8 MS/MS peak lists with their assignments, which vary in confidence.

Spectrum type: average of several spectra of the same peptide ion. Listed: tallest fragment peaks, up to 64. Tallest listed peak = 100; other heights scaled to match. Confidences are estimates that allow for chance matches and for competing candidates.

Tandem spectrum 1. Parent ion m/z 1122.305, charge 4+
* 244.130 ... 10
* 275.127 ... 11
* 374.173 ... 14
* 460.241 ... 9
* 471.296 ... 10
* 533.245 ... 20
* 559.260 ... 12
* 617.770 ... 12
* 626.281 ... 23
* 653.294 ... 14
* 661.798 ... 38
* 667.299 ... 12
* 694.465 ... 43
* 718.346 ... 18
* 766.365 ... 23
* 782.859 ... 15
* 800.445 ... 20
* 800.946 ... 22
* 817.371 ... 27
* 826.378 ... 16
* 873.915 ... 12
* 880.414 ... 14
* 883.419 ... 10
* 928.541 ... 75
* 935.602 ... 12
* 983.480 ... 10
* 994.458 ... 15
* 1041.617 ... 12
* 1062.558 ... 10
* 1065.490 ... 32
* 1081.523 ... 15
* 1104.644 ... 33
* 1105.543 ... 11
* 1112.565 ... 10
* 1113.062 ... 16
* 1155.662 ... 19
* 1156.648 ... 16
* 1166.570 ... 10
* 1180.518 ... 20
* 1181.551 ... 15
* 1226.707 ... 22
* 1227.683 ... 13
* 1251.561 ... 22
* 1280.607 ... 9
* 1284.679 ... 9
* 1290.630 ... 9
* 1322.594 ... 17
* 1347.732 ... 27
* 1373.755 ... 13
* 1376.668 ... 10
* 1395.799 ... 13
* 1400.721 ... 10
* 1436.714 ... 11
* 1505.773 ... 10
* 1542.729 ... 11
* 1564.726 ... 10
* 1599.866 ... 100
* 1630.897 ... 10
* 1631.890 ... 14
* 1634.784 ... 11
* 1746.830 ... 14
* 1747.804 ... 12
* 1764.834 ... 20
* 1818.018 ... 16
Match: QTM[Oxidation]EIHHTKHHQTYVN[Deamidated]NAN[Deamidated]AALESLPEFANLPVEELITK [20%] / QTM[Oxidation]EIHHTKHHQTYVN[Deamidated]N[Deamidated]ANAALESLPEFANLPVEELITK [20%] / QTM[Oxidation]EIHHTKHHQTYVNN[Deamidated]AN[Deamidated]AALESLPEFANLPVEELITK [20%] / another sequence or form [40%]
Marked peaks (top candidate):
* 244.130 ... 10 "n/a"
* 275.127 ... 11 "n/a"
* 374.173 ... 14 "PEF internal"
* 460.241 ... 9 "n/a"
* 471.296 ... 10 "n/a"
* 533.245 ... 20 "n/a"
* 559.260 ... 12 "PEFAN internal"
* 617.770 ... 12 "n/a"
* 626.281 ... 23 "n/a"
* 653.294 ... 14 "n/a"
* 661.798 ... 38 "n/a"
* 667.299 ... 12 "n/a"
* 694.465 ... 43 "n/a"
* 718.346 ... 18 "n/a"
* 766.365 ... 23 "n/a"
* 782.859 ... 15 "n/a"
* 800.445 ... 20 "y14^2"
* 800.946 ... 22 "y14^2 13C"
* 817.371 ... 27 "n/a"
* 826.378 ... 16 "n/a"
* 873.915 ... 12 "n/a"
* 880.414 ... 14 "n/a"
* 883.419 ... 10 "n/a"
* 928.541 ... 75 "y8"
* 935.602 ... 12 "n/a"
* 983.480 ... 10 "n/a"
* 994.458 ... 15 "b8"
* 1041.617 ... 12 "y9"
* 1062.558 ... 10 "n/a"
* 1065.490 ... 32 "n/a"
* 1081.523 ... 15 "n/a"
* 1104.644 ... 33 "n/a"
* 1105.543 ... 11 "n/a"
* 1112.565 ... 10 "n/a"
* 1113.062 ... 16 "n/a"
* 1155.662 ... 19 "y10"
* 1156.648 ... 16 "y10 13C"
* 1166.570 ... 10 "n/a"
* 1180.518 ... 20 "n/a"
* 1181.551 ... 15 "n/a"
* 1226.707 ... 22 "y11"
* 1227.683 ... 13 "n/a"
* 1251.561 ... 22 "n/a"
* 1280.607 ... 9 "n/a"
* 1284.679 ... 9 "n/a"
* 1290.630 ... 9 "n/a"
* 1322.594 ... 17 "n/a"
* 1347.732 ... 27 "n/a"
* 1373.755 ... 13 "y12"
* 1376.668 ... 10 "n/a"
* 1395.799 ... 13 "n/a"
* 1400.721 ... 10 "n/a"
* 1436.714 ... 11 "n/a"
* 1505.773 ... 10 "n/a"
* 1542.729 ... 11 "n/a"
* 1564.726 ... 10 "n/a"
* 1599.866 ... 100 "y14"
* 1630.897 ... 10 "n/a"
* 1631.890 ... 14 "n/a"
* 1634.784 ... 11 "n/a"
* 1746.830 ... 14 "n/a"
* 1747.804 ... 12 "n/a"
* 1764.834 ... 20 "n/a"
* 1818.018 ... 16 "n/a"

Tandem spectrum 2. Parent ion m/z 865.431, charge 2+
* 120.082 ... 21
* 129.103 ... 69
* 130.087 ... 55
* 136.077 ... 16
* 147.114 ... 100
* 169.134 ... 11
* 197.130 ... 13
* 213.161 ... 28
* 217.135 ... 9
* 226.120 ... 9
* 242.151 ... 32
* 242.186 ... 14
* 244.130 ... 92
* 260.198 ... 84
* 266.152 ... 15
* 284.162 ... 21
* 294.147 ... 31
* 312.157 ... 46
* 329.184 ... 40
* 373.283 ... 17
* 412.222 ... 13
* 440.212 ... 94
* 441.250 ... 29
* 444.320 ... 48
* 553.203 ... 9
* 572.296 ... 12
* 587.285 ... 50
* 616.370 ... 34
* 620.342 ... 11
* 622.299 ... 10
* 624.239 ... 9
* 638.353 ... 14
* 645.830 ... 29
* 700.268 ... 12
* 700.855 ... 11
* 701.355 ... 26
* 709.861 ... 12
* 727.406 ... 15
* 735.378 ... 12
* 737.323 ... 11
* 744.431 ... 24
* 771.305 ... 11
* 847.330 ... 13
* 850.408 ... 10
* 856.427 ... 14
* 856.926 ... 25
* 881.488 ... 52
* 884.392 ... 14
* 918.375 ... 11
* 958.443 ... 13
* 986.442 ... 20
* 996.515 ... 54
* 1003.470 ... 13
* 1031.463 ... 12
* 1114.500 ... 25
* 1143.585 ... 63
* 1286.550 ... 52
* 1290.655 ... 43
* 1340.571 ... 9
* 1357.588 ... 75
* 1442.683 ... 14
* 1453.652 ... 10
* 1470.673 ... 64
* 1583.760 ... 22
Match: Q[Gln->pyro-Glu]SIQFFDHQGDALLK [99%]
Marked peaks:
* 120.082 ... 21 "imm. F"
* 129.103 ... 69 "y1-H2O"
* 130.087 ... 55 "y1-NH3"
* 136.077 ... 16 "n/a"
* 147.114 ... 100 "y1"
* 169.134 ... 11 "n/a"
* 197.130 ... 13 "n/a"
* 213.161 ... 28 "n/a"
* 217.135 ... 9 "n/a"
* 226.120 ... 9 "n/a"
* 242.151 ... 32 "IQ internal"
* 242.186 ... 14 "y2-H2O"
* 244.130 ... 92 "n/a"
* 260.198 ... 84 "y2"
* 266.152 ... 15 "n/a"
* 284.162 ... 21 "a3"
* 294.147 ... 31 "b3-H2O"
* 312.157 ... 46 "b3"
* 329.184 ... 40 "SIQ internal"
* 373.283 ... 17 "y3"
* 412.222 ... 13 "a4"
* 440.212 ... 94 "b4"
* 441.250 ... 29 "y8^2"
* 444.320 ... 48 "y4"
* 553.203 ... 9 "n/a"
* 572.296 ... 12 "y10^2"
* 587.285 ... 50 "b5"
* 616.370 ... 34 "y6"
* 620.342 ... 11 "n/a"
* 622.299 ... 10 "n/a"
* 624.239 ... 9 "n/a"
* 638.353 ... 14 "n/a"
* 645.830 ... 29 "y11^2"
* 700.268 ... 12 "n/a"
* 700.855 ... 11 "y12-H2O^2"
* 701.355 ... 26 "n/a"
* 709.861 ... 12 "y12^2"
* 727.406 ... 15 "y7-NH3"
* 735.378 ... 12 "n/a"
* 737.323 ... 11 "n/a"
* 744.431 ... 24 "y7"
* 771.305 ... 11 "n/a"
* 847.330 ... 13 "n/a"
* 850.408 ... 10 "n/a"
* 856.427 ... 14 "parent-H2O^2"
* 856.926 ... 25 "parent-NH3^2"
* 881.488 ... 52 "y8"
* 884.392 ... 14 "n/a"
* 918.375 ... 11 "n/a"
* 958.443 ... 13 "a8"
* 986.442 ... 20 "b8"
* 996.515 ... 54 "y9"
* 1003.470 ... 13 "n/a"
* 1031.463 ... 12 "n/a"
* 1114.500 ... 25 "b9"
* 1143.585 ... 63 "y10"
* 1286.550 ... 52 "b11"
* 1290.655 ... 43 "y11"
* 1340.571 ... 9 "b12-NH3"
* 1357.588 ... 75 "b12"
* 1442.683 ... 14 "a13"
* 1453.652 ... 10 "b13-NH3"
* 1470.673 ... 64 "b13"
* 1583.760 ... 22 "b14"

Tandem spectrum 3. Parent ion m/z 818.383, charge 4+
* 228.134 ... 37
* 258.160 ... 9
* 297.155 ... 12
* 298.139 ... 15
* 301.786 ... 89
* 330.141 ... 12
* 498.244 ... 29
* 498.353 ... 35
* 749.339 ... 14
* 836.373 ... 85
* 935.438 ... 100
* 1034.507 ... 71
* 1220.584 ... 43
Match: QVSLN[Deamidated]SGYHFC[Carbamidomethyl]GGSLINSQWVVSAAHC[Carbamidomethyl]YK [35%] / QVSLNSGYHFC[Carbamidomethyl]GGSLIN[Deamidated]SQWVVSAAHC[Carbamidomethyl]YK [25%] / another sequence or form [40%]
Marked peaks (top candidate):
* 228.134 ... 37 "b2"
* 258.160 ... 9 "n/a"
* 297.155 ... 12 "b3-H2O"
* 298.139 ... 15 "b3-NH3"
* 301.786 ... 89 "n/a"
* 330.141 ... 12 "NSQ internal"
* 498.244 ... 29 "n/a"
* 498.353 ... 35 "n/a"
* 749.339 ... 14 "y6"
* 836.373 ... 85 "y7"
* 935.438 ... 100 "y8"
* 1034.507 ... 71 "y9"
* 1220.584 ... 43 "y10"

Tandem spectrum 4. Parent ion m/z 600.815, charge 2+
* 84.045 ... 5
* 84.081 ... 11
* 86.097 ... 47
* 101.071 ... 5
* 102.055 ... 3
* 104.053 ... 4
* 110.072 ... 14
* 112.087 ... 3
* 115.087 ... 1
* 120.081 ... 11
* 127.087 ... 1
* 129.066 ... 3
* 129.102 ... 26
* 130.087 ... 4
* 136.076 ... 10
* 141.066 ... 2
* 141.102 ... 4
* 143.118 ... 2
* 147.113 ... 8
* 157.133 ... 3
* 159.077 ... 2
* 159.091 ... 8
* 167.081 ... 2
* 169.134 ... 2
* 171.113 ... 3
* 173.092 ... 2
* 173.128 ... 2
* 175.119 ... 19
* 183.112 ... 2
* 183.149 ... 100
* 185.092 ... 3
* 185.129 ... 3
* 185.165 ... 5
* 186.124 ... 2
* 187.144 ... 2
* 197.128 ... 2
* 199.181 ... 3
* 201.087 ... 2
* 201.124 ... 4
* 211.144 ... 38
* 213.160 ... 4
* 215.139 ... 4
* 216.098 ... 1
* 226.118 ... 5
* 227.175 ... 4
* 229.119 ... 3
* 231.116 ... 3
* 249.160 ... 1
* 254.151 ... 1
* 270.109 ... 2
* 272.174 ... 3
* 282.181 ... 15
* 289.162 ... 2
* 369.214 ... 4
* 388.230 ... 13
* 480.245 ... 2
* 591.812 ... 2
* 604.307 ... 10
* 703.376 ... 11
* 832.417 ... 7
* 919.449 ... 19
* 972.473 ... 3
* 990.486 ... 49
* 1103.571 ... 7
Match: PIASEVTDVNR [99%]
Marked peaks:
* 84.045 ... 5 "imm. E-H2O"
* 84.081 ... 11 "n/a"
* 86.097 ... 47 "imm. L/I"
* 101.071 ... 5 "n/a"
* 102.055 ... 3 "imm. E"
* 104.053 ... 4 "n/a"
* 110.072 ... 14 "n/a"
* 112.087 ... 3 "imm. R-NH3"
* 115.087 ... 1 "n/a"
* 120.081 ... 11 "n/a"
* 127.087 ... 1 "n/a"
* 129.066 ... 3 "n/a"
* 129.102 ... 26 "n/a"
* 130.087 ... 4 "n/a"
* 136.076 ... 10 "n/a"
* 141.066 ... 2 "AS-H2O internal"
* 141.102 ... 4 "n/a"
* 143.118 ... 2 "n/a"
* 147.113 ... 8 "n/a"
* 157.133 ... 3 "IA-CO internal"
* 159.077 ... 2 "AS internal"
* 159.091 ... 8 "n/a"
* 167.081 ... 2 "n/a"
* 169.134 ... 2 "n/a"
* 171.113 ... 3 "n/a"
* 173.092 ... 2 "n/a"
* 173.128 ... 2 "VT-CO internal"
* 175.119 ... 19 "y1"
* 183.112 ... 2 "VT-H2O internal"
* 183.149 ... 100 "a2"
* 185.092 ... 3 "n/a"
* 185.129 ... 3 "IA internal"
* 185.165 ... 5 "n/a"
* 186.124 ... 2 "n/a"
* 187.144 ... 2 "n/a"
* 197.128 ... 2 "n/a"
* 199.181 ... 3 "n/a"
* 201.087 ... 2 "n/a"
* 201.124 ... 4 "VT internal"
* 211.144 ... 38 "b2"
* 213.160 ... 4 "n/a"
* 215.139 ... 4 "n/a"
* 216.098 ... 1 "n/a"
* 226.118 ... 5 "n/a"
* 227.175 ... 4 "n/a"
* 229.119 ... 3 "EV internal"
* 231.116 ... 3 "n/a"
* 249.160 ... 1 "n/a"
* 254.151 ... 1 "n/a"
* 270.109 ... 2 "n/a"
* 272.174 ... 3 "n/a"
* 282.181 ... 15 "b3"
* 289.162 ... 2 "y2"
* 369.214 ... 4 "b4"
* 388.230 ... 13 "y3"
* 480.245 ... 2 "b5-H2O"
* 591.812 ... 2 "parent-H2O^2"
* 604.307 ... 10 "y5"
* 703.376 ... 11 "y6"
* 832.417 ... 7 "y7"
* 919.449 ... 19 "y8"
* 972.473 ... 3 "y9-H2O"
* 990.486 ... 49 "y9"
* 1103.571 ... 7 "y10"

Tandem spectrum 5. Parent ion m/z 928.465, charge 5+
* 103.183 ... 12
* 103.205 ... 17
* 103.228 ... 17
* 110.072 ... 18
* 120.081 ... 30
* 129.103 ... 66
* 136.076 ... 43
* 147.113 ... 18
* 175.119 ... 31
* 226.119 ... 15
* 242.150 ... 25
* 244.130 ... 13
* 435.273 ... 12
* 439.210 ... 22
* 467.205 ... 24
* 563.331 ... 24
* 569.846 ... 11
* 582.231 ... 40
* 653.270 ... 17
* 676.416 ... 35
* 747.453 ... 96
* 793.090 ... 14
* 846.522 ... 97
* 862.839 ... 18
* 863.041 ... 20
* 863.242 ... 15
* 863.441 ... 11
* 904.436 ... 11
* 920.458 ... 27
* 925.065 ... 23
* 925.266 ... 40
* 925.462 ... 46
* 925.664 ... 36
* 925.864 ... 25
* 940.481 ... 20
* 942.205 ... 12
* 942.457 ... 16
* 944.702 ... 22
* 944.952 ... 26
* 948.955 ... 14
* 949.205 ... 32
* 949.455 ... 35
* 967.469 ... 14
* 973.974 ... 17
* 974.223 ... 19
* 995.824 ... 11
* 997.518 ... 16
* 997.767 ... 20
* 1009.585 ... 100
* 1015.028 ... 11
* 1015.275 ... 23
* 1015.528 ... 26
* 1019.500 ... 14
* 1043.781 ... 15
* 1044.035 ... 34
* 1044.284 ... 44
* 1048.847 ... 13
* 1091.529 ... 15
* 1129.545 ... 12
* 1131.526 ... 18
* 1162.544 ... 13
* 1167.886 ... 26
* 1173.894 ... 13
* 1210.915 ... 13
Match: Q[Gln->pyro-Glu]AFHDASFMLRPAHQQQVADILRDPEASENDKYVALQFLR [90%]
Marked peaks:
* 103.183 ... 12 "n/a"
* 103.205 ... 17 "n/a"
* 103.228 ... 17 "n/a"
* 110.072 ... 18 "imm. H"
* 120.081 ... 30 "imm. F"
* 129.103 ... 66 "n/a"
* 136.076 ... 43 "imm. Y"
* 147.113 ... 18 "n/a"
* 175.119 ... 31 "y1"
* 226.119 ... 15 "n/a"
* 242.150 ... 25 "LQ internal"
* 244.130 ... 13 "DK internal"
* 435.273 ... 12 "y3"
* 439.210 ... 22 "a4"
* 467.205 ... 24 "b4"
* 563.331 ... 24 "y4"
* 569.846 ... 11 "n/a"
* 582.231 ... 40 "b5"
* 653.270 ... 17 "b6"
* 676.416 ... 35 "y5"
* 747.453 ... 96 "y6"
* 793.090 ... 14 "y20^3"
* 846.522 ... 97 "y7"
* 862.839 ... 18 "n/a"
* 863.041 ... 20 "n/a"
* 863.242 ... 15 "n/a"
* 863.441 ... 11 "n/a"
* 904.436 ... 11 "n/a"
* 920.458 ... 27 "b24^3"
* 925.065 ... 23 "parent-NH3^5"
* 925.266 ... 40 "parent-NH3^5 13C"
* 925.462 ... 46 "parent-NH3^5 13C2"
* 925.664 ... 36 "parent-NH3^5 13C3"
* 925.864 ... 25 "n/a"
* 940.481 ... 20 "y16^2"
* 942.205 ... 12 "n/a"
* 942.457 ... 16 "n/a"
* 944.702 ... 22 "n/a"
* 944.952 ... 26 "n/a"
* 948.955 ... 14 "n/a"
* 949.205 ... 32 "n/a"
* 949.455 ... 35 "n/a"
* 967.469 ... 14 "n/a"
* 973.974 ... 17 "n/a"
* 974.223 ... 19 "n/a"
* 995.824 ... 11 "b26^3"
* 997.518 ... 16 "n/a"
* 997.767 ... 20 "n/a"
* 1009.585 ... 100 "y8"
* 1015.028 ... 11 "n/a"
* 1015.275 ... 23 "n/a"
* 1015.528 ... 26 "n/a"
* 1019.500 ... 14 "b27^3"
* 1043.781 ... 15 "n/a"
* 1044.035 ... 34 "n/a"
* 1044.284 ... 44 "n/a"
* 1048.847 ... 13 "n/a"
* 1091.529 ... 15 "b29^3"
* 1129.545 ... 12 "b30^3"
* 1131.526 ... 18 "n/a"
* 1162.544 ... 13 "n/a"
* 1167.886 ... 26 "b31^3"
* 1173.894 ... 13 "n/a"
* 1210.915 ... 13 "n/a"

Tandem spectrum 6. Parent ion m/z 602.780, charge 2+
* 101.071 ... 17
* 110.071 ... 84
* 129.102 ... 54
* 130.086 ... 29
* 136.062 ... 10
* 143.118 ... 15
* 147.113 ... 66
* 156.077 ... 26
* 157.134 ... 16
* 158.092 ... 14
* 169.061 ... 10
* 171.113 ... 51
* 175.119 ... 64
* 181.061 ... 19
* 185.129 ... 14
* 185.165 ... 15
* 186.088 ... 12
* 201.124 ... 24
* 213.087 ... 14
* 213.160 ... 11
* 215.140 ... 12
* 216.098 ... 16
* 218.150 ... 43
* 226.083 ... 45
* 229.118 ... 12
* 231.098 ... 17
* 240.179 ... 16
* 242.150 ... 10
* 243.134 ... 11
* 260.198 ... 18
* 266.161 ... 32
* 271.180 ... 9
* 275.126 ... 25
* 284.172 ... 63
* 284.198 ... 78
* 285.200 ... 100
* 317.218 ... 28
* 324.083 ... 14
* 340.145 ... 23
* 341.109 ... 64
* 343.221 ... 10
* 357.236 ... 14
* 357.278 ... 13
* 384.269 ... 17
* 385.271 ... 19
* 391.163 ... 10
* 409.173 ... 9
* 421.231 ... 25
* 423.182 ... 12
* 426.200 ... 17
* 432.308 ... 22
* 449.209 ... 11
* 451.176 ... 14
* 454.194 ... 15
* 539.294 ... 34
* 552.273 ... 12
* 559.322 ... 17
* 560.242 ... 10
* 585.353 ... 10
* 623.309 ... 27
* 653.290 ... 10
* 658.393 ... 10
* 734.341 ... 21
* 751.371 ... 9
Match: Q[Gln->pyro-Glu]NDLQAMHHK [99%]
Marked peaks:
* 101.071 ... 17 "imm. Q"
* 110.071 ... 84 "imm. H"
* 129.102 ... 54 "y1-H2O"
* 130.086 ... 29 "y1-NH3"
* 136.062 ... 10 "n/a"
* 143.118 ... 15 "n/a"
* 147.113 ... 66 "y1"
* 156.077 ... 26 "n/a"
* 157.134 ... 16 "n/a"
* 158.092 ... 14 "n/a"
* 169.061 ... 10 "n/a"
* 171.113 ... 51 "n/a"
* 175.119 ... 64 "n/a"
* 181.061 ... 19 "n/a"
* 185.129 ... 14 "n/a"
* 185.165 ... 15 "n/a"
* 186.088 ... 12 "n/a"
* 201.124 ... 24 "n/a"
* 213.087 ... 14 "n/a"
* 213.160 ... 11 "n/a"
* 215.140 ... 12 "n/a"
* 216.098 ... 16 "n/a"
* 218.150 ... 43 "n/a"
* 226.083 ... 45 "b2"
* 229.118 ... 12 "n/a"
* 231.098 ... 17 "n/a"
* 240.179 ... 16 "n/a"
* 242.150 ... 10 "n/a"
* 243.134 ... 11 "n/a"
* 260.198 ... 18 "n/a"
* 266.161 ... 32 "y2-H2O"
* 271.180 ... 9 "n/a"
* 275.126 ... 25 "n/a"
* 284.172 ... 63 "y2"
* 284.198 ... 78 "n/a"
* 285.200 ... 100 "n/a"
* 317.218 ... 28 "n/a"
* 324.083 ... 14 "b3-NH3"
* 340.145 ... 23 "AMH internal"
* 341.109 ... 64 "b3"
* 343.221 ... 10 "n/a"
* 357.236 ... 14 "n/a"
* 357.278 ... 13 "n/a"
* 384.269 ... 17 "n/a"
* 385.271 ... 19 "n/a"
* 391.163 ... 10 "n/a"
* 409.173 ... 9 "n/a"
* 421.231 ... 25 "y3"
* 423.182 ... 12 "n/a"
* 426.200 ... 17 "a4"
* 432.308 ... 22 "n/a"
* 449.209 ... 11 "n/a"
* 451.176 ... 14 "n/a"
* 454.194 ... 15 "b4"
* 539.294 ... 34 "n/a"
* 552.273 ... 12 "y4"
* 559.322 ... 17 "n/a"
* 560.242 ... 10 "n/a"
* 585.353 ... 10 "n/a"
* 623.309 ... 27 "y5"
* 653.290 ... 10 "b6"
* 658.393 ... 10 "n/a"
* 734.341 ... 21 "y6-NH3"
* 751.371 ... 9 "y6"

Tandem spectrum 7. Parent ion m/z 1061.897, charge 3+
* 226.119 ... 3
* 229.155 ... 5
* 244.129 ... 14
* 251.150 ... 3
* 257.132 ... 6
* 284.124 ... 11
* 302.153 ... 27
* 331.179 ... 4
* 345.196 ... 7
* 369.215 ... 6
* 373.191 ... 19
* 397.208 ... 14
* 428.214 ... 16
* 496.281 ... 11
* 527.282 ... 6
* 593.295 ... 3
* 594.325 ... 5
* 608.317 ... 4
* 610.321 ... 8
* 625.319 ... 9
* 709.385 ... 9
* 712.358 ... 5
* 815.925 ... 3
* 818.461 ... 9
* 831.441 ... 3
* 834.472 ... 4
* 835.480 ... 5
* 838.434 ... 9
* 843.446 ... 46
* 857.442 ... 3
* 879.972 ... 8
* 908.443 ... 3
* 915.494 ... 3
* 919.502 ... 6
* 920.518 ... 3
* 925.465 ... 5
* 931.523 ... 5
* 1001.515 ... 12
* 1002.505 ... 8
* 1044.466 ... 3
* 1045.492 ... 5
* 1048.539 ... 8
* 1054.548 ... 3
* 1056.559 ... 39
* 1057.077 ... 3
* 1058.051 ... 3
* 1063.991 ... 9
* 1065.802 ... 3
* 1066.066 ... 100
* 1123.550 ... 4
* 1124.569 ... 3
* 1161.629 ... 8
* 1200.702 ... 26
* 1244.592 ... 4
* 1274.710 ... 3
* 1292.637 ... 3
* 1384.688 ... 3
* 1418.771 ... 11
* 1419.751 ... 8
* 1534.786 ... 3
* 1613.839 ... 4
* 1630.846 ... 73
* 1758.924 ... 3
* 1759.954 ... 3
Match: Q[Gln->pyro-Glu]IRQLAGM[Oxidation]RGLMAKPDGSIIETPITANFR [65%] / Q[Gln->pyro-Glu]IRQLAGMRGLM[Oxidation]AKPDGSIIETPITANFR [20%]
Marked peaks (top candidate):
* 226.119 ... 3 "n/a"
* 229.155 ... 5 "n/a"
* 244.129 ... 14 "n/a"
* 251.150 ... 3 "n/a"
* 257.132 ... 6 "n/a"
* 284.124 ... 11 "n/a"
* 302.153 ... 27 "GLM internal"
* 331.179 ... 4 "MAK internal"
* 345.196 ... 7 "n/a"
* 369.215 ... 6 "n/a"
* 373.191 ... 19 "GLMA internal"
* 397.208 ... 14 "n/a"
* 428.214 ... 16 "n/a"
* 496.281 ... 11 "n/a"
* 527.282 ... 6 "b9^2"
* 593.295 ... 3 "n/a"
* 594.325 ... 5 "n/a"
* 608.317 ... 4 "y5"
* 610.321 ... 8 "n/a"
* 625.319 ... 9 "n/a"
* 709.385 ... 9 "n/a"
* 712.358 ... 5 "n/a"
* 815.925 ... 3 "y15^2"
* 818.461 ... 9 "y7"
* 831.441 ... 3 "n/a"
* 834.472 ... 4 "n/a"
* 835.480 ... 5 "n/a"
* 838.434 ... 9 "n/a"
* 843.446 ... 46 "n/a"
* 857.442 ... 3 "n/a"
* 879.972 ... 8 "y16^2"
* 908.443 ... 3 "n/a"
* 915.494 ... 3 "y17^2"
* 919.502 ... 6 "y8"
* 920.518 ... 3 "y8 13C"
* 925.465 ... 5 "n/a"
* 931.523 ... 5 "n/a"
* 1001.515 ... 12 "n/a"
* 1002.505 ... 8 "n/a"
* 1044.466 ... 3 "n/a"
* 1045.492 ... 5 "n/a"
* 1048.539 ... 8 "y9"
* 1054.548 ... 3 "n/a"
* 1056.559 ... 39 "n/a"
* 1057.077 ... 3 "n/a"
* 1058.051 ... 3 "n/a"
* 1063.991 ... 9 "n/a"
* 1065.802 ... 3 "n/a"
* 1066.066 ... 100 "y20^2"
* 1123.550 ... 4 "n/a"
* 1124.569 ... 3 "b21-NH3^2"
* 1161.629 ... 8 "y10"
* 1200.702 ... 26 "n/a"
* 1244.592 ... 4 "n/a"
* 1274.710 ... 3 "y11"
* 1292.637 ... 3 "n/a"
* 1384.688 ... 3 "n/a"
* 1418.771 ... 11 "y13"
* 1419.751 ... 8 "y13 13C"
* 1534.786 ... 3 "n/a"
* 1613.839 ... 4 "y15-NH3"
* 1630.846 ... 73 "y15"
* 1758.924 ... 3 "y16"
* 1759.954 ... 3 "y16 13C"

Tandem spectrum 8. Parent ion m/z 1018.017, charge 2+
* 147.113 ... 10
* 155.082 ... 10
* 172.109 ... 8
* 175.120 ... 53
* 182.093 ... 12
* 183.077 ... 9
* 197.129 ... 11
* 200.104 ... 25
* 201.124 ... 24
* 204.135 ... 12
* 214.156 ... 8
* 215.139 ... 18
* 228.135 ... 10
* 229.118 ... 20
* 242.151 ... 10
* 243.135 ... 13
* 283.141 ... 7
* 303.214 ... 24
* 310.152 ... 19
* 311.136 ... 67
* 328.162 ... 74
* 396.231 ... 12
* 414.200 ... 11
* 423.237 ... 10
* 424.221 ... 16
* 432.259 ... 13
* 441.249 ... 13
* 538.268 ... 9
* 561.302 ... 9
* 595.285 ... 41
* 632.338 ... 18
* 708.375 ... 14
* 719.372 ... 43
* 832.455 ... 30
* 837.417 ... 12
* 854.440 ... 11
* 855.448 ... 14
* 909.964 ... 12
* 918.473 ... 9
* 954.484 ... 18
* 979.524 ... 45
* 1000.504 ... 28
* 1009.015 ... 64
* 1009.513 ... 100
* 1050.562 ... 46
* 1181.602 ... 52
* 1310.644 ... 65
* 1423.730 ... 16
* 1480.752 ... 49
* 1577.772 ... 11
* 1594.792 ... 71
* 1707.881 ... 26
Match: QAQINGLEMAFLSAEEKR [99%]
Marked peaks:
* 147.113 ... 10 "n/a"
* 155.082 ... 10 "n/a"
* 172.109 ... 8 "a2"
* 175.120 ... 53 "y1"
* 182.093 ... 12 "b2-H2O"
* 183.077 ... 9 "b2-NH3"
* 197.129 ... 11 "n/a"
* 200.104 ... 25 "b2"
* 201.124 ... 24 "LS internal"
* 204.135 ... 12 "n/a"
* 214.156 ... 8 "QI-CO internal"
* 215.139 ... 18 "LE-CO internal"
* 228.135 ... 10 "IN internal"
* 229.118 ... 20 "n/a"
* 242.151 ... 10 "QI internal"
* 243.135 ... 13 "LE internal"
* 283.141 ... 7 "n/a"
* 303.214 ... 24 "y2"
* 310.152 ... 19 "b3-H2O"
* 311.136 ... 67 "b3-NH3"
* 328.162 ... 74 "b3"
* 396.231 ... 12 "n/a"
* 414.200 ... 11 "NGLE internal"
* 423.237 ... 10 "b4-H2O"
* 424.221 ... 16 "b4-NH3"
* 432.259 ... 13 "y3"
* 441.249 ... 13 "b4"
* 538.268 ... 9 "b5-NH3"
* 561.302 ... 9 "y4"
* 595.285 ... 41 "b6-NH3"
* 632.338 ... 18 "y5"
* 708.375 ... 14 "b7-NH3"
* 719.372 ... 43 "y6"
* 832.455 ... 30 "y7"
* 837.417 ... 12 "b8-NH3"
* 854.440 ... 11 "b8"
* 855.448 ... 14 "n/a"
* 909.964 ... 12 "y16-NH3^2"
* 918.473 ... 9 "y16^2"
* 954.484 ... 18 "n/a"
* 979.524 ... 45 "y8"
* 1000.504 ... 28 "n/a"
* 1009.015 ... 64 "parent-H2O^2"
* 1009.513 ... 100 "parent-NH3^2"
* 1050.562 ... 46 "y9"
* 1181.602 ... 52 "y10"
* 1310.644 ... 65 "y11"
* 1423.730 ... 16 "y12"
* 1480.752 ... 49 "y13"
* 1577.772 ... 11 "y14-NH3"
* 1594.792 ... 71 "y14"
* 1707.881 ... 26 "y15"

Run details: The biological source of the sample is Escherichia coli. These are HCD spectra.